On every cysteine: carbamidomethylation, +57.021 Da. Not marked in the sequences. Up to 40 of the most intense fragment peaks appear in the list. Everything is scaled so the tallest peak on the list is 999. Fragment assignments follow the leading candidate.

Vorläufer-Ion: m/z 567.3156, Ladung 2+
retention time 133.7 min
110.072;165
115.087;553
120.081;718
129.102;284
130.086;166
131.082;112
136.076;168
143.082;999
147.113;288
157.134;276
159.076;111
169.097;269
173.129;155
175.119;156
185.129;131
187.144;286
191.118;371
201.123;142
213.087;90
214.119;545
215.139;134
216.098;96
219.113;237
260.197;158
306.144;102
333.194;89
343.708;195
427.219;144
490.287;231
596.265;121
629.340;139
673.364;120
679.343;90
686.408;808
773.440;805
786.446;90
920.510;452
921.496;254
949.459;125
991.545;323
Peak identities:
143.082: b1
686.408: y6
773.440: y7
120.081: imm F
115.087: a1
214.119: b2
920.510: y8
191.118: int AF-CO
991.545: y9
147.113: y1
129.102: y1-H2O
219.113: int AF
490.287: y4
343.708: y6²⁺
130.086: y1-NH3
260.197: y2
173.129: int VT-CO
427.219: int PVTE
201.123: int VT
306.144: int AFS
333.194: a3
Peptide call: [+43.0058]-VAFSPVTELK - near certain
Theoretical neutral mass: 1132.6128 Da
Error: +3.4 ppm

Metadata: The biological material was derived from Homo sapiens. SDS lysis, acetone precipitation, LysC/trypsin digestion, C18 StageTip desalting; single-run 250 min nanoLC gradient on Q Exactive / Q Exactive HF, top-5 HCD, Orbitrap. Conditions of this sample: material: cell line; strain: IOSE7675. Fragmentation by HCD.